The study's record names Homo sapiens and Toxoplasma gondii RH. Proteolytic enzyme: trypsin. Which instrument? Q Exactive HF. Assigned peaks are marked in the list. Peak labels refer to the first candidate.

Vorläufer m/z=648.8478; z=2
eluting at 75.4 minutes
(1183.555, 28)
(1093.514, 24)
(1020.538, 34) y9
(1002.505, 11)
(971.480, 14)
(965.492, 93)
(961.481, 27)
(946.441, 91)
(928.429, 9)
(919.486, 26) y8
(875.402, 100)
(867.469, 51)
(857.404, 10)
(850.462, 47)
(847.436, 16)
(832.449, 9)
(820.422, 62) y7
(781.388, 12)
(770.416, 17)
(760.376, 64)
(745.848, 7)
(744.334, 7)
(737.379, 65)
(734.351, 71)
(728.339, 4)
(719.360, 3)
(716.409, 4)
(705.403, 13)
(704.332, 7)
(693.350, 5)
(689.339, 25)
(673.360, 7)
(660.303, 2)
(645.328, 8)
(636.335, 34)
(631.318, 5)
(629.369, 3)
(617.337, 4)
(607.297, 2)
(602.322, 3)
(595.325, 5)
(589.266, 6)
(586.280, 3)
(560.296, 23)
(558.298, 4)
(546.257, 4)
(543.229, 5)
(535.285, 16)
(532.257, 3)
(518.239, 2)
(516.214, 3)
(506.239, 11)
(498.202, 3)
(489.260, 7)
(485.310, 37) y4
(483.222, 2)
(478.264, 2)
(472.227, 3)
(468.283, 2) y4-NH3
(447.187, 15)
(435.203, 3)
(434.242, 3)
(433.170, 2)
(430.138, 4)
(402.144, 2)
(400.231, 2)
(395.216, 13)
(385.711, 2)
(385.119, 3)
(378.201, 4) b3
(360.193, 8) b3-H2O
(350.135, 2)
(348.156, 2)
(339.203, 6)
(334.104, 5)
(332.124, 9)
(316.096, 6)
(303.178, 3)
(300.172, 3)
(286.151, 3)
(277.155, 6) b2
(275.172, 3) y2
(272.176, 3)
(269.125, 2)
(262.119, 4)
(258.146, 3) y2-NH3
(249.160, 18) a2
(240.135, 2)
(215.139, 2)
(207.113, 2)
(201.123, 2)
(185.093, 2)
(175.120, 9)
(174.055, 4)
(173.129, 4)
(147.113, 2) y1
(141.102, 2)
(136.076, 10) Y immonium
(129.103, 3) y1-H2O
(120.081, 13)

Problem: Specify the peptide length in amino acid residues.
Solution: The peptide has 11 residues.

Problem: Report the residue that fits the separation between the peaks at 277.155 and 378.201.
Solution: Spacing 101.046 -> threonine (T), residue mass 101.048.

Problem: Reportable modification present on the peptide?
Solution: Yes; deamidation on N5.

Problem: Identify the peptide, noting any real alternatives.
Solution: YITVN(+0.98)GYPIQK (0.99)

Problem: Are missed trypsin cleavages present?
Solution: No.

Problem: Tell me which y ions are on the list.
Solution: y1, y2, y4, y7, y8 and y9.

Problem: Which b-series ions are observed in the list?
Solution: b2 and b3.